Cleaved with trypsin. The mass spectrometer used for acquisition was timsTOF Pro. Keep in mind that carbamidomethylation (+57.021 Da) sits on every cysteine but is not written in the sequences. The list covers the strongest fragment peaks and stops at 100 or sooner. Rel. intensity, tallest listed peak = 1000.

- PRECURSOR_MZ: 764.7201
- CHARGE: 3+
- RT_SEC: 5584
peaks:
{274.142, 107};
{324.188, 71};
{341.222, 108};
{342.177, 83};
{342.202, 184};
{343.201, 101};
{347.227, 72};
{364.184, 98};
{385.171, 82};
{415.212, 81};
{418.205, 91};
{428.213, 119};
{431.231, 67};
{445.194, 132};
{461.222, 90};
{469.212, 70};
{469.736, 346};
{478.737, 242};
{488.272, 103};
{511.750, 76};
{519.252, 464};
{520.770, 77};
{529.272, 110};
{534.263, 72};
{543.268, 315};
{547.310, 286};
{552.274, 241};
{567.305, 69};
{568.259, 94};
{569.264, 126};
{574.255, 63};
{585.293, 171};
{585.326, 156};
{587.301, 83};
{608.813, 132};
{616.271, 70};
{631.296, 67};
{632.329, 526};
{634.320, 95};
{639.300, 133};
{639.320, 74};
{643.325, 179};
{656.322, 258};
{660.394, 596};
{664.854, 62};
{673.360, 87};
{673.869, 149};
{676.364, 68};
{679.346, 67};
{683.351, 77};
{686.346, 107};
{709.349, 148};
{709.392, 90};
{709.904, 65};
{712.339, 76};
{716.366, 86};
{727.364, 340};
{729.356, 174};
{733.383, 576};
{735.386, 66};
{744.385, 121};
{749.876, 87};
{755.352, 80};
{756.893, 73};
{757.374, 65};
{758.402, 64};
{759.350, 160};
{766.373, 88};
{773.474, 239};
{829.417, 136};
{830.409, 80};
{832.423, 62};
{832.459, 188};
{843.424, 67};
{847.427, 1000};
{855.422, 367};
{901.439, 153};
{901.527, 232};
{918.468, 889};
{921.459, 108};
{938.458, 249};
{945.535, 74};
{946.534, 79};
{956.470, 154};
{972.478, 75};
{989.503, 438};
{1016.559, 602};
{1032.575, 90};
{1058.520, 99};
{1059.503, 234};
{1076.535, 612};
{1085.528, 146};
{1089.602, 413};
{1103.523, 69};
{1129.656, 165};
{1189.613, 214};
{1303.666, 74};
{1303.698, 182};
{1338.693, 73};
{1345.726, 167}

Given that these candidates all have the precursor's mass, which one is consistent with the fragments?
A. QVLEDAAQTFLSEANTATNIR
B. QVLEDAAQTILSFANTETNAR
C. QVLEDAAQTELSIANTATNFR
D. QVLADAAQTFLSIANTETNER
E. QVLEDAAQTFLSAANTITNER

Option E, QVLEDAAQTFLSAANTITNER. How many b and y ions match? 11 for A, 6 for B, 8 for C, 3 for D and 16 for E.

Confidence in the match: firm
Fragment annotation: {"b3-NH3": 324.188, "b3": 341.222, "int. LSAA": 343.201, "y7-H2O++": 415.212, "y3": 418.205, "y4": 519.252, "b5-NH3": 568.259, "b5": 585.293, "y5": 632.329, "b6-NH3": 639.300, "b6": 656.322, "b7-H2O": 709.349, "y6-NH3": 716.366, "b7": 727.364, "y6": 733.383, "y7-H2O": 829.417, "y7-NH3": 830.409, "y7": 847.427, "b8": 855.422, "y8-NH3": 901.439, "y8": 918.468, "b9-H2O": 938.458, "b9": 956.470, "y9-NH3": 972.478, "y9": 989.503, "y10-H2O": 1058.520, "y10-NH3": 1059.503, "y10": 1076.535, "b10-H2O": 1085.528, "y11": 1189.613, "b12": 1303.666}
Likely also present: ILDVGSIVNLMVEK (2+, m/z 765.44): b3 342.202, b6 585.326, y7 832.459, y9 1032.575, y10 1089.602, y12 1303.698